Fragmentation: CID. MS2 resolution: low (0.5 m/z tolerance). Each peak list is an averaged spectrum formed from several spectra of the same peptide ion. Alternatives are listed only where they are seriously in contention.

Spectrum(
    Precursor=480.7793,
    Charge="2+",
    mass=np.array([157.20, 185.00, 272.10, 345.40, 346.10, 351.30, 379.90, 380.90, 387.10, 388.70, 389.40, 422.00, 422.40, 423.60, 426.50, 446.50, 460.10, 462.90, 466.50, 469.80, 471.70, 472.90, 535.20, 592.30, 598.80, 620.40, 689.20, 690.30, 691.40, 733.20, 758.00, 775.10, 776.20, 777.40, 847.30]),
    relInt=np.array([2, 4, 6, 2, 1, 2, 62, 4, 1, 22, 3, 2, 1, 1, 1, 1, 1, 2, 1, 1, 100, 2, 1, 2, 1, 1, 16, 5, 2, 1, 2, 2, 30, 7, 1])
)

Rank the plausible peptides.
- LASPGIAFGK | confident, 99%

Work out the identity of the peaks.
m/z 422.00: y4
m/z 689.20: y7
m/z 345.40: y7 2+
m/z 776.20: y8
m/z 388.70: y8 2+
m/z 185.00: b2
m/z 272.10: b3
m/z 379.90: y8-H2O 2+
m/z 471.70: precursor-H2O 2+
m/z 690.30: y7 13C

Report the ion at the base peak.
m/z: 471.70 | Ion: precursor-H2O 2+ | Description: the whole peptide after loss of water

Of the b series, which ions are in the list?
b2 and b3.

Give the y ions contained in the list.
y4, y7 and y8.

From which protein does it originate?
Phosphoenolpyruvate-protein phosphotransferase (ptsI, P08839), residues 6 to 15.